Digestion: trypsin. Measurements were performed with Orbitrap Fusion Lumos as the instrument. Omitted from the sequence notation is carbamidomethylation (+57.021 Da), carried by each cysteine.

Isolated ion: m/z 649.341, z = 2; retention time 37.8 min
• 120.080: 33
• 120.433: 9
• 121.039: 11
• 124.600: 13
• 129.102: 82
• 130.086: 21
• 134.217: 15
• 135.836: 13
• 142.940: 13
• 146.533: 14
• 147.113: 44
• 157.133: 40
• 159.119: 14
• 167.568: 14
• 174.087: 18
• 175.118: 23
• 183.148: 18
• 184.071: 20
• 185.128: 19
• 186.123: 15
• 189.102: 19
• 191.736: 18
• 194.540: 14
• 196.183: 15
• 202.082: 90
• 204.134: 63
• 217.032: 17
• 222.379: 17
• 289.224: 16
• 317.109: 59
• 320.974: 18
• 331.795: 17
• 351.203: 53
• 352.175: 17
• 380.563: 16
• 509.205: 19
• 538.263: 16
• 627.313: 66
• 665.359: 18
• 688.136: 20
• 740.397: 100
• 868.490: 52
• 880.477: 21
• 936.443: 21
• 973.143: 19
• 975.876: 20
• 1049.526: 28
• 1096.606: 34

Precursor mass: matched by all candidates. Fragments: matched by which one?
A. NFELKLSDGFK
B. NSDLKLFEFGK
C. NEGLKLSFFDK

Final answer: B, NSDLKLFEFGK. Ion matches (b and y): 2 for A, 9 for B and 1 for C.

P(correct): 99%
Fragment assignments:
147.113: y(1)
204.134: y(2)
351.203: y(3)
627.313: y(5)
740.397: y(6)
868.490: y(7)
1096.606: y(9)
202.082: b(2)
317.109: b(3)
129.102: y(1)-H2O
130.086: y(1)-NH3
186.123: y(2)-H2O
184.071: b(2)-H2O
174.087: a(2)
120.080: Imm-F